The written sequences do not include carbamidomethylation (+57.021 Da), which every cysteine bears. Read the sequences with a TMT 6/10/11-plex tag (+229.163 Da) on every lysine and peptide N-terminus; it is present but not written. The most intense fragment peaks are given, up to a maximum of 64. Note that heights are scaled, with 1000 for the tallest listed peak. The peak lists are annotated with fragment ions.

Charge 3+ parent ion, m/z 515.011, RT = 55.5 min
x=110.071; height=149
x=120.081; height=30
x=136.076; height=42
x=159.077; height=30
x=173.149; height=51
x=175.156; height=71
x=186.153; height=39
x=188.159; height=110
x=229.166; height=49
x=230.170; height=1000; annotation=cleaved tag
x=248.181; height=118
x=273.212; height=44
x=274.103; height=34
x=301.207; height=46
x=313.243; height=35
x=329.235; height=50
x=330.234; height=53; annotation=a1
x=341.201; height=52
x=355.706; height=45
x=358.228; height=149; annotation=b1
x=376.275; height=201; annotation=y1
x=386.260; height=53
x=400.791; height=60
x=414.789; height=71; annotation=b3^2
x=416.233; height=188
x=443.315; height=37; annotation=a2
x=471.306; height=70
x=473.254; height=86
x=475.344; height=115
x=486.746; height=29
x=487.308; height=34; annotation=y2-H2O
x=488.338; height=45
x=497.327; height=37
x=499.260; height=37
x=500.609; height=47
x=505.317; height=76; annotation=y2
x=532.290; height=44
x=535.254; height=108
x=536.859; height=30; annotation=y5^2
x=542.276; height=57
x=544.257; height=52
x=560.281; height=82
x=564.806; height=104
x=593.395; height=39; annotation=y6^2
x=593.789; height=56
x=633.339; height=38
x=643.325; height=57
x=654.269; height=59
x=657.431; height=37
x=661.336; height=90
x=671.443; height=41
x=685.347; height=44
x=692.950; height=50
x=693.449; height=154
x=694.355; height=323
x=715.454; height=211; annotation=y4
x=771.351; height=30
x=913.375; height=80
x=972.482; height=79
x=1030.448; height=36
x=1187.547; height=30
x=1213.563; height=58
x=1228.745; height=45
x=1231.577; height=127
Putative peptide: QLKPLEK
Match confidence: 0.99
Could also be: none
Calculated mass: 1542.0113 Da
Intensity explained: 34%
Cleavages seen: 5 of 6
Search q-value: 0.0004
Protein: Thyroxine-binding globulin (SERPINA7, Q9TT36)
Location: 137-143
Organism: Bos taurus

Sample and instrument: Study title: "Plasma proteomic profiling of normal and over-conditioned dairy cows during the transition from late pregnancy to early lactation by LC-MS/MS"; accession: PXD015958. The biological material was derived from Bos taurus. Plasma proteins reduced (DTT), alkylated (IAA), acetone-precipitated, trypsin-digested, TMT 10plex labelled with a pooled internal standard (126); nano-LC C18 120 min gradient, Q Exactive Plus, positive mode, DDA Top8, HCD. Sample conditions: strain: Holstein; material: blood plasma. The protein sample was treated with trypsin for digestion. Mass spectrometer used: Q Exactive Plus.